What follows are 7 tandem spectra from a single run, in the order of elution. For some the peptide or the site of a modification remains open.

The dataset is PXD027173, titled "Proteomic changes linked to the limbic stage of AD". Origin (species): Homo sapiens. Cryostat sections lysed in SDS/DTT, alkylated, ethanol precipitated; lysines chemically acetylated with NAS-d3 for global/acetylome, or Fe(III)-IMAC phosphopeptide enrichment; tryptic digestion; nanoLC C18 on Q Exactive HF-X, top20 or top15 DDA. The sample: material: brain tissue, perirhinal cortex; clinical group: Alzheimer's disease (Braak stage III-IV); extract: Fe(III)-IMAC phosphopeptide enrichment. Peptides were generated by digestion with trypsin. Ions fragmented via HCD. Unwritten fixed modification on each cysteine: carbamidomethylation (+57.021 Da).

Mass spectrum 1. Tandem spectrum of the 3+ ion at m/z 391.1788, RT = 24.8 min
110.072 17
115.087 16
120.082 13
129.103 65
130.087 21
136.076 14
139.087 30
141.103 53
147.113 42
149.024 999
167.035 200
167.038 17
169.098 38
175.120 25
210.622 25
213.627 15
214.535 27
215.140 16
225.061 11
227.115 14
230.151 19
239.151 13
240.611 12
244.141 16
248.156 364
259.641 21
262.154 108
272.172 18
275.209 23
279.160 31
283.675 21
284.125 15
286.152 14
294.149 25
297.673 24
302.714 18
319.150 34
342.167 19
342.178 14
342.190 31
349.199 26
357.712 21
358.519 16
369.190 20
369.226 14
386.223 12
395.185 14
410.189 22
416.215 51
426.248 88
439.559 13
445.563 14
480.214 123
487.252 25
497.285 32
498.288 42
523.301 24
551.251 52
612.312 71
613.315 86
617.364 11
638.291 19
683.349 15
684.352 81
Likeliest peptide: SRLS(ph)PAGEM(ox)K, almost certain, 99%
Precursor error: +3.5 ppm | Source protein: Bcl-2-like protein 13 (BCL2L13, Q9BXK5) | Position in protein: 441-450 | Order not shown by the fragments: S1-R2, L3-P5, G7-E8
Identified fragments:
110.072 17 unknown
115.087 16 unknown
120.082 13 unknown
129.103 65 y1-H2O
130.087 21 y1-NH3
136.076 14 unknown
139.087 30 unknown
141.103 53 unknown
147.113 42 y1
149.024 999 unknown
167.035 200 unknown
167.038 17 unknown
169.098 38 unknown
175.120 25 unknown
210.622 25 unknown
213.627 15 b4-H3PO4^2
214.535 27 unknown
215.140 16 unknown
225.061 11 unknown
227.115 14 b2-NH3
230.151 19 y2-CH4SO
239.151 13 unknown
240.611 12 y4^2
244.141 16 b2
248.156 364 unknown
259.641 21 unknown
262.154 108 b5-H3PO4^2
272.172 18 unknown
275.209 23 unknown
279.160 31 unknown
283.675 21 unknown
284.125 15 unknown
286.152 14 unknown
294.149 25 y2
297.673 24 b6-H3PO4^2
302.714 18 unknown
319.150 34 unknown
342.167 19 unknown
342.178 14 unknown
342.190 31 unknown
349.199 26 unknown
357.712 21 unknown
358.519 16 precursor-H3PO4^3
369.190 20 unknown
369.226 14 unknown
386.223 12 unknown
395.185 14 unknown
410.189 22 unknown
416.215 51 y4-CH4SO
426.248 88 b4-H3PO4
439.559 13 unknown
445.563 14 unknown
480.214 123 y4
487.252 25 y5-CH4SO
497.285 32 unknown
498.288 42 unknown
523.301 24 b5-H3PO4
551.251 52 y5
612.312 71 unknown
613.315 86 unknown
617.364 11 unknown
638.291 19 unknown
683.349 15 unknown
684.352 81 unknown

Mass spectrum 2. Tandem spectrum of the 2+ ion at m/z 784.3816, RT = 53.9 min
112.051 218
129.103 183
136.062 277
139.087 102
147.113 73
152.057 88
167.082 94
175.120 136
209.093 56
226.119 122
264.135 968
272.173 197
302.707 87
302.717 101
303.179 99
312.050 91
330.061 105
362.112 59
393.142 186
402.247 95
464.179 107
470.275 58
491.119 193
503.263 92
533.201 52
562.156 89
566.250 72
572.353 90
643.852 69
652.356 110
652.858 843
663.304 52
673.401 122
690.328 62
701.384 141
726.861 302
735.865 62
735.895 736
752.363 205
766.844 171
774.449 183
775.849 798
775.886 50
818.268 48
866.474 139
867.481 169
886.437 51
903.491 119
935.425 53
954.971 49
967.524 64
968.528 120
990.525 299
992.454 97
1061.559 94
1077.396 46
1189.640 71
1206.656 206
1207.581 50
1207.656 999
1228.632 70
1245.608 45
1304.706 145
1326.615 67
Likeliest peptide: S(ph)PPPAATPTPTPPTR, highly likely, 90%
Precursor error: +2.8 ppm | Source protein: Epsin-1 (EPN1, Q9Y6I3) | Position in protein: 454-468 | Order not shown by the fragments: S1-P2, P4-A6, P8-T11, P12-T14
Identified fragments:
112.051 218 unknown
129.103 183 unknown
136.062 277 unknown
139.087 102 unknown
147.113 73 unknown
152.057 88 unknown
167.082 94 b2-H3PO4
175.120 136 y1
209.093 56 unknown
226.119 122 unknown
264.135 968 b3-H3PO4
272.173 197 unknown
302.707 87 unknown
302.717 101 unknown
303.179 99 unknown
312.050 91 unknown
330.061 105 unknown
362.112 59 b3
393.142 186 unknown
402.247 95 unknown
464.179 107 unknown
470.275 58 y4
491.119 193 unknown
503.263 92 b6-H3PO4
533.201 52 unknown
562.156 89 unknown
566.250 72 unknown
572.353 90 unknown
643.852 69 unknown
652.356 110 y13^2
652.858 843 unknown
663.304 52 unknown
673.401 122 unknown
690.328 62 unknown
701.384 141 unknown
726.861 302 unknown
735.865 62 unknown
735.895 736 unknown
752.363 205 unknown
766.844 171 unknown
774.449 183 unknown
775.849 798 unknown
775.886 50 unknown
818.268 48 unknown
866.474 139 y8
867.481 169 unknown
886.437 51 unknown
903.491 119 unknown
935.425 53 unknown
954.971 49 unknown
967.524 64 y9
968.528 120 unknown
990.525 299 unknown
992.454 97 unknown
1061.559 94 unknown
1077.396 46 unknown
1189.640 71 unknown
1206.656 206 y12
1207.581 50 unknown
1207.656 999 unknown
1228.632 70 unknown
1245.608 45 unknown
1304.706 145 unknown
1326.615 67 unknown

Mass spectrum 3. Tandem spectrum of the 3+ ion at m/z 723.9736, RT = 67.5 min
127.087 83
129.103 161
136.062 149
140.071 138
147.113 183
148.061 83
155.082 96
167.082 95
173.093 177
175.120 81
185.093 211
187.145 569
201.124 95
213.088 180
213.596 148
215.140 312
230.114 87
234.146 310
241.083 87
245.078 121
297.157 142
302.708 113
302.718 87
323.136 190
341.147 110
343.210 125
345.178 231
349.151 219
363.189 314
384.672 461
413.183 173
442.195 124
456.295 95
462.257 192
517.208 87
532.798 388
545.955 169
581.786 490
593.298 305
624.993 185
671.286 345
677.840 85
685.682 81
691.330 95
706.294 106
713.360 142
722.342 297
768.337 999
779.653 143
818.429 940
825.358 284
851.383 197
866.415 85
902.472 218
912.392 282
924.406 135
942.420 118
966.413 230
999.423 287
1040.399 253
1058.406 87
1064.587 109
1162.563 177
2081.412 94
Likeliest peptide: TLS(ph)QSSESGTLSSGPPGHTME, less likely, 30% or TLSQS(ph)SESGTLSSGPPGHTME, less likely, 25% or TLSQSS(ph)ESGTLSSGPPGHTME, less likely, 20% or TLSQSSES(ph)GTLSSGPPGHTME, less likely, 15%
Source protein: Protein NDRG2 (NDRG2, Q9UN36) | Position in protein: 348-368
Identified fragments for the leading candidate:
127.087 83 unknown
129.103 161 unknown
136.062 149 unknown
140.071 138 unknown
147.113 183 unknown
148.061 83 y1
155.082 96 unknown
167.082 95 unknown
173.093 177 unknown
175.120 81 unknown
185.093 211 unknown
187.145 569 a2
201.124 95 unknown
213.088 180 unknown
213.596 148 unknown
215.140 312 b2
230.114 87 unknown
234.146 310 unknown
241.083 87 unknown
245.078 121 unknown
297.157 142 unknown
302.708 113 unknown
302.718 87 unknown
323.136 190 unknown
341.147 110 unknown
343.210 125 unknown
345.178 231 int. LSSG
349.151 219 unknown
363.189 314 unknown
384.672 461 y7^2
413.183 173 y8^2
442.195 124 unknown
456.295 95 unknown
462.257 192 unknown
517.208 87 y4
532.798 388 unknown
545.955 169 unknown
581.786 490 unknown
593.298 305 unknown
624.993 185 unknown
671.286 345 y6
677.840 85 unknown
685.682 81 unknown
691.330 95 unknown
706.294 106 unknown
713.360 142 unknown
722.342 297 unknown
768.337 999 y7
779.653 143 unknown
818.429 940 unknown
825.358 284 y8
851.383 197 unknown
866.415 85 unknown
902.472 218 unknown
912.392 282 y9
924.406 135 unknown
942.420 118 unknown
966.413 230 unknown
999.423 287 y10
1040.399 253 b10-H2O
1058.406 87 b10
1064.587 109 unknown
1162.563 177 unknown
2081.412 94 unknown

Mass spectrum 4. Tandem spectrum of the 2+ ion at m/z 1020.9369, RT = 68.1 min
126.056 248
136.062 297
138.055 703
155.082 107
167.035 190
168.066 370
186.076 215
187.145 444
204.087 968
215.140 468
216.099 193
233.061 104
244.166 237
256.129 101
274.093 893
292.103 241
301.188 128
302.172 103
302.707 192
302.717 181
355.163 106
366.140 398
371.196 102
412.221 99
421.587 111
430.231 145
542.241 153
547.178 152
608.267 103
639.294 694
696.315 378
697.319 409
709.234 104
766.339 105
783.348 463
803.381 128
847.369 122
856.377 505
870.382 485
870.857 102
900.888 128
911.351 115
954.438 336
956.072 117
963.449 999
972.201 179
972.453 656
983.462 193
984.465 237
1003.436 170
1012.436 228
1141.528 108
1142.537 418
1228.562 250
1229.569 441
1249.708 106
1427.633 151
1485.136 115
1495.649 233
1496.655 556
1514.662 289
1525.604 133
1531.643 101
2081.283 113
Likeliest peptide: TLSQS(ph)SESGTLSSGPPGHTM, more likely than not, 65% or TLSQSS(ph)ESGTLSSGPPGHTM, less likely, 30%
Source protein: Protein NDRG2 (NDRG2, Q9UN36) | Position in protein: 348-367
Identified fragments for the leading candidate:
126.056 248 unknown
136.062 297 unknown
138.055 703 unknown
155.082 107 unknown
167.035 190 unknown
168.066 370 unknown
186.076 215 unknown
187.145 444 a2
204.087 968 unknown
215.140 468 b2
216.099 193 unknown
233.061 104 unknown
244.166 237 unknown
256.129 101 unknown
274.093 893 unknown
292.103 241 unknown
301.188 128 unknown
302.172 103 b3
302.707 192 unknown
302.717 181 unknown
355.163 106 unknown
366.140 398 unknown
371.196 102 unknown
412.221 99 b4-H2O
421.587 111 unknown
430.231 145 b4
542.241 153 y5
547.178 152 unknown
608.267 103 unknown
639.294 694 y6
696.315 378 y7
697.319 409 unknown
709.234 104 unknown
766.339 105 unknown
783.348 463 y8
803.381 128 unknown
847.369 122 unknown
856.377 505 unknown
870.382 485 y9
870.857 102 unknown
900.888 128 unknown
911.351 115 unknown
954.438 336 unknown
956.072 117 unknown
963.449 999 unknown
972.201 179 unknown
972.453 656 unknown
983.462 193 y10
984.465 237 y10 isotope
1003.436 170 unknown
1012.436 228 unknown
1141.528 108 y12
1142.537 418 unknown
1228.562 250 y13
1229.569 441 unknown
1249.708 106 unknown
1427.633 151 unknown
1485.136 115 unknown
1495.649 233 unknown
1496.655 556 unknown
1514.662 289 unknown
1525.604 133 unknown
1531.643 101 unknown
2081.283 113 unknown

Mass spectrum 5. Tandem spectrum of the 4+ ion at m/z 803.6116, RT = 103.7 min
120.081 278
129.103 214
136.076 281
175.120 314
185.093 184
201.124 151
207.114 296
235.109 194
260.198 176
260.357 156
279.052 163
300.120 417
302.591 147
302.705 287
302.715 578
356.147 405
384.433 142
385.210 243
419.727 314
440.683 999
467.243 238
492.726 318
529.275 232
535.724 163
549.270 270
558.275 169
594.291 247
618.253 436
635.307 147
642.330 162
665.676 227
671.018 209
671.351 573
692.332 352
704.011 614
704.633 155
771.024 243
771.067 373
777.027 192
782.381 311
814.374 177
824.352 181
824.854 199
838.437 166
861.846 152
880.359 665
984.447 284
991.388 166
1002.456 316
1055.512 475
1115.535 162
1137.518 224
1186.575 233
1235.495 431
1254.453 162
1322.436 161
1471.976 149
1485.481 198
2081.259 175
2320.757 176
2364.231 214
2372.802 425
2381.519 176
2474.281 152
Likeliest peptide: PPAQEAGYSTLAQSYPSDLPEEPSS(ph)PQER, more likely than not, 75% or PPAQEAGYSTLAQSYPSDLPEEPS(ph)SPQER, less likely, 15%
Source protein: Microtubule-associated protein 2 (MAP2, P11137) | Position in protein: 630-658
Identified fragments for the leading candidate:
120.081 278 unknown
129.103 214 unknown
136.076 281 Imm-Y
175.120 314 y1
185.093 184 unknown
201.124 151 unknown
207.114 296 unknown
235.109 194 unknown
260.198 176 unknown
260.357 156 unknown
279.052 163 unknown
300.120 417 int. PSD
302.591 147 unknown
302.705 287 unknown
302.715 578 unknown
356.147 405 int. PEE
384.433 142 unknown
385.210 243 unknown
419.727 314 unknown
440.683 999 y7^2
467.243 238 unknown
492.726 318 unknown
529.275 232 y4
535.724 163 unknown
549.270 270 unknown
558.275 169 unknown
594.291 247 b6
618.253 436 y10^2
635.307 147 unknown
642.330 162 unknown
665.676 227 unknown
671.018 209 unknown
671.351 573 unknown
692.332 352 unknown
704.011 614 unknown
704.633 155 unknown
771.024 243 unknown
771.067 373 unknown
777.027 192 unknown
782.381 311 y7-H3PO4
814.374 177 b8
824.352 181 y14^2
824.854 199 y14^2 isotope
838.437 166 unknown
861.846 152 unknown
880.359 665 y7
984.447 284 b10-H2O
991.388 166 y8-H2O
1002.456 316 b10
1055.512 475 unknown
1115.535 162 b11
1137.518 224 y10-H3PO4
1186.575 233 b12
1235.495 431 y10
1254.453 162 unknown
1322.436 161 unknown
1471.976 149 unknown
1485.481 198 unknown
2081.259 175 unknown
2320.757 176 unknown
2364.231 214 unknown
2372.802 425 unknown
2381.519 176 unknown
2474.281 152 unknown

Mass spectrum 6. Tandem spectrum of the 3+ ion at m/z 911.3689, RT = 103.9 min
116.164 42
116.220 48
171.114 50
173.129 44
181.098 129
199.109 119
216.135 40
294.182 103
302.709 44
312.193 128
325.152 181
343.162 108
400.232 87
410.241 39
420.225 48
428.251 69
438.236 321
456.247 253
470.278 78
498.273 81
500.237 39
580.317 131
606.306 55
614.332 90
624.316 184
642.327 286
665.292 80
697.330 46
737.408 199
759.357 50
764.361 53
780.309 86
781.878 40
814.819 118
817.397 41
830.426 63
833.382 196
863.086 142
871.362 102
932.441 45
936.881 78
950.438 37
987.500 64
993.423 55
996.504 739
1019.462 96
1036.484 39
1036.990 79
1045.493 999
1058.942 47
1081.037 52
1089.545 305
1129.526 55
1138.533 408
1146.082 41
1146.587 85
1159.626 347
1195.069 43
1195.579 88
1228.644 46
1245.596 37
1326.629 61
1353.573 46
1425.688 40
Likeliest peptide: SLTSEMLMLS(ph)PGSEEDEAHEGCSR, more likely than not, 80% or SLTSEMLMLSPGSEEDEAHEGCS(ph)R, less likely, 5%
Source protein: Synaptotagmin-7 (SYT7, O43581) | Position in protein: 110-133
Identified fragments for the leading candidate:
116.164 42 unknown
116.220 48 unknown
171.114 50 unknown
173.129 44 a2
181.098 129 unknown
199.109 119 unknown
216.135 40 unknown
294.182 103 unknown
302.709 44 unknown
312.193 128 unknown
325.152 181 unknown
343.162 108 unknown
400.232 87 unknown
410.241 39 unknown
420.225 48 unknown
428.251 69 unknown
438.236 321 unknown
456.247 253 unknown
470.278 78 unknown
498.273 81 unknown
500.237 39 b5-H2O
580.317 131 unknown
606.306 55 unknown
614.332 90 unknown
624.316 184 unknown
642.327 286 unknown
665.292 80 unknown
697.330 46 unknown
737.408 199 unknown
759.357 50 unknown
764.361 53 unknown
780.309 86 y14^2
781.878 40 unknown
814.819 118 y15-H3PO4^2
817.397 41 unknown
830.426 63 unknown
833.382 196 unknown
863.086 142 unknown
871.362 102 y16-H3PO4^2
932.441 45 unknown
936.881 78 y17-H3PO4^2
950.438 37 unknown
987.500 64 unknown
993.423 55 y18-H3PO4^2
996.504 739 unknown
1019.462 96 unknown
1036.484 39 unknown
1036.990 79 unknown
1045.493 999 unknown
1058.942 47 y19-H3PO4^2
1081.037 52 unknown
1089.545 305 unknown
1129.526 55 unknown
1138.533 408 unknown
1146.082 41 unknown
1146.587 85 unknown
1159.626 347 unknown
1195.069 43 unknown
1195.579 88 unknown
1228.644 46 unknown
1245.596 37 unknown
1326.629 61 unknown
1353.573 46 unknown
1425.688 40 unknown

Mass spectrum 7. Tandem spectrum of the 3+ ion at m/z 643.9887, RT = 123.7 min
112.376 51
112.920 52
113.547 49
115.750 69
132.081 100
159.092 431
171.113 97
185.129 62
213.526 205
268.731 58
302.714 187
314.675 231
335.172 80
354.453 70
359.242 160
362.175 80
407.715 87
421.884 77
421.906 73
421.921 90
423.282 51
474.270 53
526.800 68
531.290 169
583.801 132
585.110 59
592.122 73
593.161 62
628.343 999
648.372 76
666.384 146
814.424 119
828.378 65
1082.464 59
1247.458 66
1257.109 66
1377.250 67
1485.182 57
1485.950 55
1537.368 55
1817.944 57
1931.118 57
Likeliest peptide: LAIS(ph)PTTPGPTWPGDALR, about even, 60% or LAISPTT(ph)PGPTWPGDALR, less likely, 20% or LAISPT(ph)TPGPTWPGDALR, less likely, 10%
Source protein: Neurochondrin (NCDN, Q9UBB6) | Position in protein: 445-462
Identified fragments for the leading candidate:
112.376 51 unknown
112.920 52 unknown
113.547 49 unknown
115.750 69 unknown
132.081 100 unknown
159.092 431 Imm-W
171.113 97 unknown
185.129 62 b2
213.526 205 unknown
268.731 58 unknown
302.714 187 unknown
314.675 231 y6^2
335.172 80 unknown
354.453 70 unknown
359.242 160 y3
362.175 80 unknown
407.715 87 y7^2
421.884 77 unknown
421.906 73 unknown
421.921 90 unknown
423.282 51 unknown
474.270 53 y4
526.800 68 unknown
531.290 169 y5
583.801 132 y11^2
585.110 59 unknown
592.122 73 unknown
593.161 62 unknown
628.343 999 y6
648.372 76 unknown
666.384 146 b7-H3PO4
814.424 119 y7
828.378 65 unknown
1082.464 59 unknown
1247.458 66 unknown
1257.109 66 unknown
1377.250 67 unknown
1485.182 57 unknown
1485.950 55 unknown
1537.368 55 unknown
1817.944 57 unknown
1931.118 57 unknown